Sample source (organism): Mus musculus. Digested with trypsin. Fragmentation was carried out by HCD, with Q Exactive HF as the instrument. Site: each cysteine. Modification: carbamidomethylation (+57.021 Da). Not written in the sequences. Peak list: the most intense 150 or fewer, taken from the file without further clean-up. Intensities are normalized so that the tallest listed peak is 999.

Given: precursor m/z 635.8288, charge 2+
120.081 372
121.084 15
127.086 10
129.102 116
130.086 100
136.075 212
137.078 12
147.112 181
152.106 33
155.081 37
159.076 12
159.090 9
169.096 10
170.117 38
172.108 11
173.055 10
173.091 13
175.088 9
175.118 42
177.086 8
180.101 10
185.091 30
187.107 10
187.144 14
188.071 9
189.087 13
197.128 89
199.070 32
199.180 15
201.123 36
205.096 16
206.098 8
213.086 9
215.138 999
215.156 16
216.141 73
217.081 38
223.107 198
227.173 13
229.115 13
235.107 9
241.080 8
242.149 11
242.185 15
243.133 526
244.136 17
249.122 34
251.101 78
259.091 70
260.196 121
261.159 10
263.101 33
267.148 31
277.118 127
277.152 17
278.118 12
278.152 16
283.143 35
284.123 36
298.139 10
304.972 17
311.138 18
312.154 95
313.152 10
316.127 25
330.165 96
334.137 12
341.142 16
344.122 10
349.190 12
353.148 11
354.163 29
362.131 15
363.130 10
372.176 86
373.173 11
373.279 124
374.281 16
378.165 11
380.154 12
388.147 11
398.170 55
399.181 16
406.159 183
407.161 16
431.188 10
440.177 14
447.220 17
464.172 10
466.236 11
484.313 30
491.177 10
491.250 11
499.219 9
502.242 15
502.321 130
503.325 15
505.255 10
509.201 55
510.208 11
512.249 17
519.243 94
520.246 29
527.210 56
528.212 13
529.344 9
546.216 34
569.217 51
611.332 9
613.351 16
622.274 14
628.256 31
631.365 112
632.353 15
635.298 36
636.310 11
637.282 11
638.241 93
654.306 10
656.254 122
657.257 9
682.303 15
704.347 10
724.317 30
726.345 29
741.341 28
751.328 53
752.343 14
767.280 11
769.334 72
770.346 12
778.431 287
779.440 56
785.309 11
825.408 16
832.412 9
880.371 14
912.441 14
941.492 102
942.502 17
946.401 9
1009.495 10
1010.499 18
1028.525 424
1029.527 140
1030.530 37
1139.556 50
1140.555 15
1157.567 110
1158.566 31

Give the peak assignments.
147.112 [y1 +K], 260.196 [y2 +L], 373.279 [y3 +L], 502.321 [y4 +E], 631.365 [y5 +E], 778.431 [y6 +F], 941.492 [y7 +Y], 1028.525 [y8 +S], 1157.567 [y9 +E], 243.133 [b2 +LE], 330.165 [b3 +S], 769.334 [b6 +YFE], 129.102 [y1-H2O], 130.086 [y1-NH3], 242.185 [y2-H2O], 484.313 [y4-H2O], 613.351 [y5-H2O], 1139.556 [y9-H2O], 312.154 [b3-H2O], 751.328 [b6-H2O], 880.371 [b7-H2O], 215.138 [a2], 741.341 [a6], 189.087 [int(ES-CO)], 199.070 [int(ES-H2O)], 199.180 [int(LL-CO)], 217.081 [int(ES)], 223.107 [int(SY-CO)], 227.173 [int(LL)], 241.080 [int(EE-H2O)], 249.122 [int(FE-CO)], 251.101 [int(SY)], 259.091 [int(EE)], 277.118 [int(FE)], 283.143 [int(YF-CO)], 311.138 [int(YF)], 354.163 [int(EEL-H2O)], 372.176 [int(EEL)], 388.147 [int(FEE-H2O)], 398.170 [int(SYF)], 406.159 [int(FEE)], 440.177 [int(YFE)], 519.243 [int(FEEL)], 527.210 [int(ESYF)], 569.217 [int(YFEE)], 120.081 [immonium F], 136.075 [immonium Y], 121.084 [immonium F 13C], 137.078 [immonium Y 13C], 216.141 [a2 13C], 244.136 [b2 13C], 374.281 [y3 13C], 407.161 [int(FEE) 13C], 503.325 [y4 13C], 520.246 [int(FEEL) 13C], 528.212 [int(ESYF) 13C], 779.440 [y6 13C], 942.502 [y7 13C], 1029.527 [y8 13C], 1030.530 [y8 13C2], 1140.555 [y9-H2O 13C], 1158.566 [y9 13C]

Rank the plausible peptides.
LESYFEELLK 0.99